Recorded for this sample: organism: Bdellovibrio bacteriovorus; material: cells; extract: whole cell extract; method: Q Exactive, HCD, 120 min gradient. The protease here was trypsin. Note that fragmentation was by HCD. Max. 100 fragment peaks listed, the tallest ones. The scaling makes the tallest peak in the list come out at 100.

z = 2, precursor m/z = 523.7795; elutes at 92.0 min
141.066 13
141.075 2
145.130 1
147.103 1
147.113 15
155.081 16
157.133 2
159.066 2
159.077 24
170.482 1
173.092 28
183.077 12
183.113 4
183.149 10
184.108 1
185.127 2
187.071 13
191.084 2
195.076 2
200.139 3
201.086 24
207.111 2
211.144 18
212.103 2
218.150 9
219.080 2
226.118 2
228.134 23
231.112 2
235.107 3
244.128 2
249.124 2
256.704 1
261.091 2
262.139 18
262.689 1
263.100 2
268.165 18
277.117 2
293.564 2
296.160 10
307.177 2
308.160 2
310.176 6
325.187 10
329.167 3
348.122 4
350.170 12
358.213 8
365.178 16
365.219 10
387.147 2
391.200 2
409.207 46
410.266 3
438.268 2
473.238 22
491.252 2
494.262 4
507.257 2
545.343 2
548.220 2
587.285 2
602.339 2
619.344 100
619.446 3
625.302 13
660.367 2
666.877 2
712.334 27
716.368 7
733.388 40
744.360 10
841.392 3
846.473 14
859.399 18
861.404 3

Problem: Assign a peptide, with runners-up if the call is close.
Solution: EAINPLFDK 99%

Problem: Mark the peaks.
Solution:
619.34: y5+
409.21: y3+
733.39: y6+
173.09: a2+
201.09: b2+
228.13: int(IN)
473.24: int(PLFD)
262.14: y2+
211.14: int(PL)
147.11: y1+
846.47: y7+
183.08: b2-H2O+
183.15: int(PL-CO)
325.19: int(INP)
296.16: b3-H2O+
358.21: int(PLF)
310.18: y5++
200.14: int(IN-CO)
391.20: y3-H2O+
185.13: int(AI)
157.13: int(AI-CO)
212.10: int(NP)
507.26: b5-H2O+
438.27: int(INPL)
244.13: y2-H2O+
184.11: int(NP-CO)
Probable co-eluting peptide: GEFSMEFAK (2+), giving b2+ 187.07, y2+ 218.15, y3+ 365.22, y4+ 494.26, y5+ 625.30, y6+ 712.33, y7+ 859.40